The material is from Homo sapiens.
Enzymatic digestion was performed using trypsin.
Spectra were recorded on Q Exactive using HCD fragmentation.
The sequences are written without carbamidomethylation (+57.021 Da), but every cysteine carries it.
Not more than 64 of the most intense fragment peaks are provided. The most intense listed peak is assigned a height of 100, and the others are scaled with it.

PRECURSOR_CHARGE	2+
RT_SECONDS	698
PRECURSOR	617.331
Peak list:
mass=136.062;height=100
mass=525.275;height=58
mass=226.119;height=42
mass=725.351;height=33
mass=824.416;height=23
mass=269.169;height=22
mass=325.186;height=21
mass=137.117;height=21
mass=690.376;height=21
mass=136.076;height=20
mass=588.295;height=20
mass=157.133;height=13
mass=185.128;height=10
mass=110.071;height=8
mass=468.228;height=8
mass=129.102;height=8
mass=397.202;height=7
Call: LAPQVHNTTSR[Label:13C(6)15N(4)]
Estimated confidence: 0.99
Molecular formula: C45[13C]6H86N14[15N]4O17 | Theoretical neutral mass: 1232.6501 Da | Explained intensity: 45% | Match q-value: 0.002 | Taxon: Homo sapiens | Observed mass: 1232.647 Da
Fragment annotation: 588.295: y5; 725.351: y6; 824.416: y7; 185.128: b2; 525.275: b10²⁺; 468.228: y8-NH3²⁺; 157.133: a2; 325.186: PQV internal; 110.071: imm(H)